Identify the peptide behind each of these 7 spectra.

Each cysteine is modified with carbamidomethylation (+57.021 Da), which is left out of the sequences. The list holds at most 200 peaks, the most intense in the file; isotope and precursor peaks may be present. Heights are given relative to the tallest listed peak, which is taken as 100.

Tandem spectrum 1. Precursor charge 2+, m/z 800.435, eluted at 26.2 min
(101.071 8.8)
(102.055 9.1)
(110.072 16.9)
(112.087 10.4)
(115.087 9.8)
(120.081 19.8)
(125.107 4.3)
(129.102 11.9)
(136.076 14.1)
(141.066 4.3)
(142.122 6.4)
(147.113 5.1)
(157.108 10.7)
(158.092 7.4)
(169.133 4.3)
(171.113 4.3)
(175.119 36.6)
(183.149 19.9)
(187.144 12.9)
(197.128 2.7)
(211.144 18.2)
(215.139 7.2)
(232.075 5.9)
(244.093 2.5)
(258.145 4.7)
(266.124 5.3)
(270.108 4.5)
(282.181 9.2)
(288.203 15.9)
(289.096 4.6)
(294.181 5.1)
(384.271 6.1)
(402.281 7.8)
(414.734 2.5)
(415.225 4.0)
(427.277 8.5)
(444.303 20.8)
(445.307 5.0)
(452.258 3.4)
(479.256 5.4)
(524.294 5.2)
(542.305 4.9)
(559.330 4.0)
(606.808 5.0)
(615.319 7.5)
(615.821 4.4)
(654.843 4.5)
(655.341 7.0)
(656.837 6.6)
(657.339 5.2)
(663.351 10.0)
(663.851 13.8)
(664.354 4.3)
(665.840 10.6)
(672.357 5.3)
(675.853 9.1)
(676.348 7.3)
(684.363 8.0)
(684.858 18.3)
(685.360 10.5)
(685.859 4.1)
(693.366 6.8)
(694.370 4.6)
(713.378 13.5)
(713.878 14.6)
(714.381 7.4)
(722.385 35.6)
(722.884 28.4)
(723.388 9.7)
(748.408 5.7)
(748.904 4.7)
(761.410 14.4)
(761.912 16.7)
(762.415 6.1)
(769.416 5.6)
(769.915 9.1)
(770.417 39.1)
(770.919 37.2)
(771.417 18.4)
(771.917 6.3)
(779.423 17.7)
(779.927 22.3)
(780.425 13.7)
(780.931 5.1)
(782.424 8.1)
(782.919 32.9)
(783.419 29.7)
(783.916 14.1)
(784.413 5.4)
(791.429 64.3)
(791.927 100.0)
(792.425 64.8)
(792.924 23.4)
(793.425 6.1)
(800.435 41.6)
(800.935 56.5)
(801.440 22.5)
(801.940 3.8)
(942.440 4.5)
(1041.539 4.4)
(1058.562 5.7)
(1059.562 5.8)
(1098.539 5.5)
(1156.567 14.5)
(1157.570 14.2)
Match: LTPLAEEMRDRLR (90%)
Backbone bonds with an ion: 5 of 12
Annotated peaks: 791.927 precursor-NH3(2+), 792.425 precursor-NH3(2+) iso1, 791.429 precursor-H2O(2+), 800.935 precursor(2+) iso1, 800.435 precursor(2+), 175.119 y1, 792.924 precursor-NH3(2+) iso2, 801.440 precursor(2+) iso2, 444.303 y3, 183.149 internal PL-CO, 684.858 y11-NH3(2+), 211.144 internal PL, 288.203 y2, 713.878 b12(2+) iso1, 1156.567 b10, 1157.570 b10 iso1, 713.378 b12(2+), 187.144 a2, 157.108 y1-H2O, 685.360 y11-NH3(2+) iso1, 112.087 immonium R-NH3, 282.181 internal PLA, 102.055 immonium E, 427.277 y3-NH3, 684.363 y11-H2O(2+), 158.092 y1-NH3, 714.381 b12(2+) iso2, 215.139 b2, 693.366 y11(2+), 656.837 b11(2+), 793.425 precursor-NH3(2+) iso3, 479.256 y7-H2O(2+), 657.339 b11(2+) iso1, 294.181 b3-H2O, 445.307 y3 iso1, 542.305 y4-NH3, 1041.539 b9, 685.859 y11-NH3(2+) iso2, 415.225 y6-NH3(2+), 559.330 y4, 801.940 precursor(2+) iso3, 197.128 b2-H2O, 414.734 y6-H2O(2+)

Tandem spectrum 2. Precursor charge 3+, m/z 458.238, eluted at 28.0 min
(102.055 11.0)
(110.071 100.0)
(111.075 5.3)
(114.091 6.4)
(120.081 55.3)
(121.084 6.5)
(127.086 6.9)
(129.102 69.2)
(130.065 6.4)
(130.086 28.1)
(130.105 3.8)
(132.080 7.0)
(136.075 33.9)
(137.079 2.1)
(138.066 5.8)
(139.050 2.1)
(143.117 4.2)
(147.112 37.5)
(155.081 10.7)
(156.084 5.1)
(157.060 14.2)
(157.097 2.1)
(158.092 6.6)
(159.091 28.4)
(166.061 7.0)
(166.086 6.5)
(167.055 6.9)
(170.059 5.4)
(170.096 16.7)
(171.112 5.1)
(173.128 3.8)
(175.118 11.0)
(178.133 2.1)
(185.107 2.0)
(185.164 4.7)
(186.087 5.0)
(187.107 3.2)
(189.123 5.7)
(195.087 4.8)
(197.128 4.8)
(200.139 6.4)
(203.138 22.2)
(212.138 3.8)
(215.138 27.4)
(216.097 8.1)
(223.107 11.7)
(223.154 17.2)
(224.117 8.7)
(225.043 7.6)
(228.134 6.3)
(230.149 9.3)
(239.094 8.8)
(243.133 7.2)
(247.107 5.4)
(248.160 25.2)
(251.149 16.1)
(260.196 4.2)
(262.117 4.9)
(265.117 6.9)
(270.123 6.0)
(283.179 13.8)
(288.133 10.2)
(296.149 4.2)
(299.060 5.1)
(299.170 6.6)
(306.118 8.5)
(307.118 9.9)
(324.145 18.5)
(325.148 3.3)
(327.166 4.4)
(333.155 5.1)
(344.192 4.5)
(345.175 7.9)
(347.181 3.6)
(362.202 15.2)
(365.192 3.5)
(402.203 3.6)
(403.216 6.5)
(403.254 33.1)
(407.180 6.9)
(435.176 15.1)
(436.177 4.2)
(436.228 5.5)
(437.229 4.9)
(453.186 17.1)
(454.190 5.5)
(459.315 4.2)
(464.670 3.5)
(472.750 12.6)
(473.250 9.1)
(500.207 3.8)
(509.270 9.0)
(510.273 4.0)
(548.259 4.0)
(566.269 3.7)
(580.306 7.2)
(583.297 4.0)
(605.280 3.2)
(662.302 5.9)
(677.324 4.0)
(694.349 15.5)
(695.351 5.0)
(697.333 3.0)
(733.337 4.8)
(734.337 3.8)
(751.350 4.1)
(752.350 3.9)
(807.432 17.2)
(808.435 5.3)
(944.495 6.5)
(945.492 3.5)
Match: IEWHLNAFNTK (99%)
Backbone bonds with an ion: 9 of 10
Annotated peaks: 110.071 immonium H, 129.102 y1-H2O, 120.081 immonium F, 147.112 y1, 159.091 immonium W, 130.086 y1-NH3, 215.138 a2, 248.160 y2, 324.145 internal WH, 807.432 y7, 223.154 internal HL-CO, 453.186 internal EWH, 251.149 internal HL, 694.349 y6, 362.202 y3, 435.176 internal EWH-H2O, 472.750 y8(2+), 102.055 immonium E, 230.149 y2-H2O, 473.250 y8(2+) iso1, 509.270 y4, 216.097 internal NT, 345.175 y3-NH3, 580.306 y5, 243.133 b2, 158.092 internal NA-CO, 299.170 internal LNA, 944.495 y8, 121.084 immonium F iso1, 200.139 internal LN-CO, 228.134 internal LN, 436.228 internal HLNA, 454.190 internal EWH iso1, 111.075 immonium H iso1, 808.435 y7 iso1, 333.155 internal NAF, 186.087 internal NA, 695.351 y6 iso1, 437.229 internal WHL, 262.117 internal FN, 344.192 y3-H2O, 436.177 internal EWH-H2O iso1, 296.149 internal WH-CO, 677.324 y6-NH3, 510.273 y4 iso1, 548.259 b4-H2O, 130.105 y1-H2O iso1, 566.269 b4, 365.192 internal HLN, 945.492 y8 iso1, 325.148 internal WH iso1, 605.280 b10-NH3(2+)

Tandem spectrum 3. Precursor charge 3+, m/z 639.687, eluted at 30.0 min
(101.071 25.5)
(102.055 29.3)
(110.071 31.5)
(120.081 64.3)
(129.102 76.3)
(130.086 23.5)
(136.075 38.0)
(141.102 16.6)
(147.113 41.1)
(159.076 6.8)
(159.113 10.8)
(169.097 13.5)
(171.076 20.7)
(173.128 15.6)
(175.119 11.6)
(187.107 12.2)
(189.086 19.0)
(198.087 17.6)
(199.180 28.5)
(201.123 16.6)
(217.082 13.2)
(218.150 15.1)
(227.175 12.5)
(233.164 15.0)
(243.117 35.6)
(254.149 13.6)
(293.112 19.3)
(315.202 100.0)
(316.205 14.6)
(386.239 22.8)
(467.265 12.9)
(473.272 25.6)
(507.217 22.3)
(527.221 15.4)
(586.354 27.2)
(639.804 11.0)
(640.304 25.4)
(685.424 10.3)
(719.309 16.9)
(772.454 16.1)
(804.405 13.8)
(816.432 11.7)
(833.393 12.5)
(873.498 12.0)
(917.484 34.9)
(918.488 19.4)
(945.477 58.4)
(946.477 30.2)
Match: ILDRFGNEVTSVLSAPAK (99%)
Backbone bonds with an ion: 12 of 17
Annotated peaks: 315.202 y3, 129.102 y1-H2O, 120.081 immonium F, 945.477 b8, 147.113 y1, 917.484 a8, 946.477 b8 iso1, 102.055 immonium E, 199.180 a2, 586.354 y6, 473.272 y5, 130.086 y1-NH3, 386.239 y4, 171.076 internal TS-H2O, 918.488 a8 iso1, 189.086 internal TS, 141.102 internal AP-CO, 201.123 y2-NH3, 772.454 y8, 218.150 y2, 316.205 y3 iso1, 169.097 internal AP, 227.175 b2, 187.107 internal SV, 873.498 y9, 816.432 b7, 159.113 internal SV-CO, 685.424 y7, 159.076 internal SA

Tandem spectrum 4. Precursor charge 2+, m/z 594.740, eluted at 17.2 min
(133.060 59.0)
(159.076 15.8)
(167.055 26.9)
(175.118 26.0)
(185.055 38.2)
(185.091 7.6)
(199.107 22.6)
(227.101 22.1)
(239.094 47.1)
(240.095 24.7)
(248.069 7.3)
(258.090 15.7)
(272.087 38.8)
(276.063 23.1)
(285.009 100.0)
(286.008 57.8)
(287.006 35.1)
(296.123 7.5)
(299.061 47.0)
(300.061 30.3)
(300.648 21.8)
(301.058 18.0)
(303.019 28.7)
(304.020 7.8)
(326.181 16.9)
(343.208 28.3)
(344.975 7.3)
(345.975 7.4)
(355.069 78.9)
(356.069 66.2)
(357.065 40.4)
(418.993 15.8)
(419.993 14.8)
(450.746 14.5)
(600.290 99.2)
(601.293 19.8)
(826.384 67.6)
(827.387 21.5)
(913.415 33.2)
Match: DCSPEPCPAR (99%)
Backbone bonds with an ion: 5 of 9
Annotated peaks: 600.290 y5, 826.384 y7, 913.415 y8, 343.208 y3, 175.118 y1, 276.063 b2, 300.648 y5(2+), 827.387 y7 iso1, 601.293 y5 iso1, 326.181 y3-NH3, 248.069 a2

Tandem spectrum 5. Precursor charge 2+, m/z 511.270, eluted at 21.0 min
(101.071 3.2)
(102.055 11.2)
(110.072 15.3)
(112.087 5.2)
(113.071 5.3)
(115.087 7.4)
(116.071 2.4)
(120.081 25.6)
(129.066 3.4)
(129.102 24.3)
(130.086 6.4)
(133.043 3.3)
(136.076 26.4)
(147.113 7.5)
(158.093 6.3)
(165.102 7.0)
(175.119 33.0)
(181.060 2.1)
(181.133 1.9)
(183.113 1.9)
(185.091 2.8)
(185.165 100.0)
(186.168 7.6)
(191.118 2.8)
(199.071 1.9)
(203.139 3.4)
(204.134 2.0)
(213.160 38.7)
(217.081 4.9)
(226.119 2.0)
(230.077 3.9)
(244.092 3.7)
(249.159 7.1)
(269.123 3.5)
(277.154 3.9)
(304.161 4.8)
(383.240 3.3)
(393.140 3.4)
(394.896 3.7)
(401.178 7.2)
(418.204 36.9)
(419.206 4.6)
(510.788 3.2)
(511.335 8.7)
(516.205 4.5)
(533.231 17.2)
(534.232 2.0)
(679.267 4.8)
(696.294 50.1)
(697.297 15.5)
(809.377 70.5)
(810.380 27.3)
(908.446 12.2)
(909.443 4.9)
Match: VLIYDNER (98%)
Backbone bonds with an ion: 6 of 7
Annotated peaks: 185.165 a2, 809.377 y6, 696.294 y5, 213.160 b2, 418.204 y3, 175.119 y1, 810.380 y6 iso1, 136.076 immonium Y, 533.231 y4, 697.297 y5 iso1, 102.055 immonium E, 186.168 a2 iso1, 401.178 y3-NH3, 249.159 internal IY-CO, 158.093 y1-NH3, 112.087 immonium R-NH3, 679.267 y5-NH3, 304.161 y2, 419.206 y3 iso1, 516.205 y4-NH3, 277.154 internal IY, 230.077 internal DN, 244.092 internal NE, 393.140 internal YDN, 534.232 y4 iso1

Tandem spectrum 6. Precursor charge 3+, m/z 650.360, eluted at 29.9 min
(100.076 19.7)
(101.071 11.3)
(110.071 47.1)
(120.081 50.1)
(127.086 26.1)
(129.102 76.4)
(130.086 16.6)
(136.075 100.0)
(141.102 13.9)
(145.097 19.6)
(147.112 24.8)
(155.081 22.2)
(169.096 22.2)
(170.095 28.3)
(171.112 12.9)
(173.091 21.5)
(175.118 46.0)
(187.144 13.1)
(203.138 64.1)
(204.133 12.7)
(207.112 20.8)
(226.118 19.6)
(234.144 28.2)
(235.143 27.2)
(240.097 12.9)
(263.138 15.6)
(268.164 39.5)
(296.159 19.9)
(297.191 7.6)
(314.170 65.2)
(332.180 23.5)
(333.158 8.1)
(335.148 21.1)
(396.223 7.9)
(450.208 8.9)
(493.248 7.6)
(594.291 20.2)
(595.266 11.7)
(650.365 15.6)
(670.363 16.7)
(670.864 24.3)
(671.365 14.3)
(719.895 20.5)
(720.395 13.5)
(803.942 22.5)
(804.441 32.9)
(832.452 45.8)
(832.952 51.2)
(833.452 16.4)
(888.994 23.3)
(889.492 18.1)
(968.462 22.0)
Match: ATLGPAVQLLPWQRQDR (90%)
Backbone bonds with an ion: 7 of 16
Annotated peaks: 832.952 y14(2+) iso1, 175.118 y1, 832.452 y14(2+), 268.164 b3-H2O, 804.441 y13(2+) iso1, 670.864 y10(2+) iso1, 888.994 y15(2+), 803.942 y13(2+), 155.081 b2-H2O, 968.462 y7-NH3, 173.091 b2, 719.895 y11(2+), 226.118 internal GPA, 145.097 a2, 889.492 y15(2+) iso1, 670.363 y10(2+), 833.452 y14(2+) iso2, 671.365 y10(2+) iso2, 720.395 y11(2+) iso1, 101.071 immonium Q, 396.223 internal PAVQ, 493.248 y7(2+)

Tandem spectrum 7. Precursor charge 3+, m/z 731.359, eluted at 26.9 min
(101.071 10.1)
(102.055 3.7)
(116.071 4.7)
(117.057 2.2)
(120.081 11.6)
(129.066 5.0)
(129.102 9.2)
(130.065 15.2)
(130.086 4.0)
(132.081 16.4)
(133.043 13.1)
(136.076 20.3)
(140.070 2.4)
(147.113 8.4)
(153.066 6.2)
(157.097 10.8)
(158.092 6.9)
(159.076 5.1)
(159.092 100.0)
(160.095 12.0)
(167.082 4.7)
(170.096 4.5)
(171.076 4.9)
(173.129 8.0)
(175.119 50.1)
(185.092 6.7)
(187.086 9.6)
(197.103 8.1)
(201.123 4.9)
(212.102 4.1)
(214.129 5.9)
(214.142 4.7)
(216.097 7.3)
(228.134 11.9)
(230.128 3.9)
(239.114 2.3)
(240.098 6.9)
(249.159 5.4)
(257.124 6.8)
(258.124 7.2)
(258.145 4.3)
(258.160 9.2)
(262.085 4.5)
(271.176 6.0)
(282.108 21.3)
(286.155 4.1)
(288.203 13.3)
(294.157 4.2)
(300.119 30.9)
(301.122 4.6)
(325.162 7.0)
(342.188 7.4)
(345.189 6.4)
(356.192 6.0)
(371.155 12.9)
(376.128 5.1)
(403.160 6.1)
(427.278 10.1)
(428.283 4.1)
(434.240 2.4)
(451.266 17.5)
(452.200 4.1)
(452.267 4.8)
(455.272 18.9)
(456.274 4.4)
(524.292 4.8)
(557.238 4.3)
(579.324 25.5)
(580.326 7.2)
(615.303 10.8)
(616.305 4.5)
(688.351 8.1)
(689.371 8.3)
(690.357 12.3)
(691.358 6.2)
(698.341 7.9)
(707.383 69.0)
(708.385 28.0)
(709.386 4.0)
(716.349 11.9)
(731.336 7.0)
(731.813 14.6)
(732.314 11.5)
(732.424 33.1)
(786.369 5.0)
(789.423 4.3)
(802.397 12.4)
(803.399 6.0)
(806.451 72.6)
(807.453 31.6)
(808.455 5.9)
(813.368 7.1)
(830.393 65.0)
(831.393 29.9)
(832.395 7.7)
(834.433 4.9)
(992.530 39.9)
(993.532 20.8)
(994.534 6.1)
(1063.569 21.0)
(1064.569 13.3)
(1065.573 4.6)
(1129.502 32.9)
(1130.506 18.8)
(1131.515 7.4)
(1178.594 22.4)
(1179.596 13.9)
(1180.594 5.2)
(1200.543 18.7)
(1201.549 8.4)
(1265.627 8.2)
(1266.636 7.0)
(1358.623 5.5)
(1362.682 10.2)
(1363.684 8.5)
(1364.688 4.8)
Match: GRQICTNPSDAWVQQYIR (99%)
Backbone bonds with an ion: 16 of 17
Annotated peaks: 159.092 immonium W, 806.451 y6, 707.383 y5, 830.393 b7, 175.119 y1, 992.530 y7, 1129.502 b10, 807.453 y6 iso1, 300.119 internal PSD, 831.393 b7 iso1, 708.385 y5 iso1, 579.324 y4, 1178.594 y9, 282.108 internal PSD-H2O, 1063.569 y8, 993.532 y7 iso1, 136.076 immonium Y, 455.272 b4, 1130.506 b10 iso1, 1200.543 b11, 451.266 y3, 1179.596 y9 iso1, 288.203 y2, 1064.569 y8 iso1, 133.043 immonium C(cam), 371.155 internal PSDA, 802.397 a7, 690.357 y5-NH3, 160.095 immonium W iso1, 228.134 internal VQ, 716.349 b6, 615.303 b5, 157.097 internal PS-CO, 1362.682 y11, 427.278 a4, 101.071 immonium Q, 258.160 internal WV-CO, 1363.684 y11 iso1, 1201.549 b11 iso1, 1265.627 y10, 688.351 a6, 197.103 b2-NH3, 698.341 b6-H2O, 832.395 b7 iso2, 1131.515 b10 iso2, 342.188 b3, 216.097 internal TN, 580.326 y4 iso1, 258.124 internal AW, 813.368 b7-NH3, 1266.636 y10 iso1, 325.162 b3-NH3, 158.092 y1-NH3, 257.124 internal QQ, 185.092 internal PS, 691.358 y5-NH3 iso1, 994.534 y7 iso2, 803.399 a7 iso1, 271.176 y2-NH3, 356.192 internal VQQ, 214.129 b2, 808.455 y6 iso2, 1180.594 y9 iso2, 376.128 internal CTN, 1364.688 y11 iso2, 452.267 y3 iso1, 167.082 internal PS-H2O, 1065.573 y8 iso2, 301.122 internal PSD iso1, 262.085 internal CT, 616.305 b5 iso1, 456.274 b4 iso1, 789.423 y6-NH3, 557.238 internal PSDAW, 286.155 internal WV, 212.102 internal NP, 428.283 a4 iso1, 709.386 y5 iso2, 230.128 internal AW-CO, 434.240 y3-NH3

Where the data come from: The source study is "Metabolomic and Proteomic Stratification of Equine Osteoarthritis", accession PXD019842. The biological material was derived from Equus caballus. Peptides were generated by digestion with trypsin. These spectra were measured on Q Exactive.